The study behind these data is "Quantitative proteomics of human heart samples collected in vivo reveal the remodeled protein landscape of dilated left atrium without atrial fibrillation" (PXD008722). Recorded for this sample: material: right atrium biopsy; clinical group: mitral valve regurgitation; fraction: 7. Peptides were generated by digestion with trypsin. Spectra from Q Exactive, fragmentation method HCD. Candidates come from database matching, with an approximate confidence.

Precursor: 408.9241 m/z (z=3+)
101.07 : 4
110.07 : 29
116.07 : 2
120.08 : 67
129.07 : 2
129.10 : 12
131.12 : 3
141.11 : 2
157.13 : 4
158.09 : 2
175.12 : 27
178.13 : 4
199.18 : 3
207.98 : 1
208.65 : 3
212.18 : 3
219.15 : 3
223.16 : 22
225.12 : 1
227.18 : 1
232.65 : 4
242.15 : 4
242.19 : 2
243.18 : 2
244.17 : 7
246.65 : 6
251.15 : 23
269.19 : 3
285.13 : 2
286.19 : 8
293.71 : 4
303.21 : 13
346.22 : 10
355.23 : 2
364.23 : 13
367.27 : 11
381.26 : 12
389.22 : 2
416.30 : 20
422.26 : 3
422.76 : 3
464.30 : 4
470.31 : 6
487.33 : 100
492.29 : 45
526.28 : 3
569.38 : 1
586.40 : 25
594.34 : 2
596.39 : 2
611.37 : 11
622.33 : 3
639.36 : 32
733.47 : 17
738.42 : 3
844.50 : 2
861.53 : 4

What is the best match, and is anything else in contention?
1) HILQFVAIKR - 0.99

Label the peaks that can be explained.
ion	m/z
immonium Q	101.07
immonium H	110.07
immonium F	120.08
y1-NH3	158.09
y1	175.12
int IL-CO	199.18
y3++	208.65
a2	223.16
int IL	227.18
int LQ	242.15
int IK	242.19
y4++	244.17
b4++	246.65
b2	251.15
y2-NH3	286.19
y5++	293.71
y2	303.21
b3-H2O	346.22
int ILQ	355.23
b3	364.23
int LQF	389.22
y3	416.30
y7-NH3++	422.76
a4	464.30
y4-NH3	470.31
y4	487.33
b4	492.29
y5-NH3	569.38
y5	586.40
a5	611.37
b5-NH3	622.33
b5	639.36
y6	733.47
b6	738.42
y7-NH3	844.50
y7	861.53